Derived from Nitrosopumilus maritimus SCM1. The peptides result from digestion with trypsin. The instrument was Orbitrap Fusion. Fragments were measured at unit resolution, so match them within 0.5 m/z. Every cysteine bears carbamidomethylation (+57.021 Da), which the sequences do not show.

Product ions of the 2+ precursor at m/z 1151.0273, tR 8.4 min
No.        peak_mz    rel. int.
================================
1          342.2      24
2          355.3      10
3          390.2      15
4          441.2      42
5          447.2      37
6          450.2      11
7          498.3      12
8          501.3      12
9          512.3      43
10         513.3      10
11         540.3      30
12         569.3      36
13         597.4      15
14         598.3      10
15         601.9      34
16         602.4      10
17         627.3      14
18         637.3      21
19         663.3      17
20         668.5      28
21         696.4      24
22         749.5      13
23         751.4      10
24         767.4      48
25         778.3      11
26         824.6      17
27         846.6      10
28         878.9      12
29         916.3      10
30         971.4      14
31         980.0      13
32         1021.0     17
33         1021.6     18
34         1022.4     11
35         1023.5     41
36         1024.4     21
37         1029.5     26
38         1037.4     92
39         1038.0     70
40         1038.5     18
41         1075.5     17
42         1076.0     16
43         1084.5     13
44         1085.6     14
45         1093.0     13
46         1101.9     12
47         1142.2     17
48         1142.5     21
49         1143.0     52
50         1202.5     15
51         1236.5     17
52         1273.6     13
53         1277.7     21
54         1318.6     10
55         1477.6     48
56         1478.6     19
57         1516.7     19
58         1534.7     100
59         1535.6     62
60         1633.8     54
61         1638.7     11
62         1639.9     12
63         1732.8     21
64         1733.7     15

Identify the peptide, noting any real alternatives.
{"VKPEDVVGPGSSQNEDSEGKQD": "secure, 99%"}

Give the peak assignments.
390.2	y3
447.2	y4
569.3	b5
663.3	y6
668.5	b6
749.5	b7-H2O
767.4	b7
778.3	y7
824.6	b8
980.0	y19-H2O++
1037.4	y20++
1084.5	b21++
1142.2	precursor-H2O++
1236.5	y11
1477.6	y14
1478.6	y14 13C
1534.7	y15
1535.6	y15 13C
1633.8	y16
1638.7	b16
1732.8	y17
1733.7	y17 13C

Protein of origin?
Uncharacterized protein (Nmar_0712, A9A4B9), residues 92 to 113.

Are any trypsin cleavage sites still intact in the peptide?
1 missed, following K20.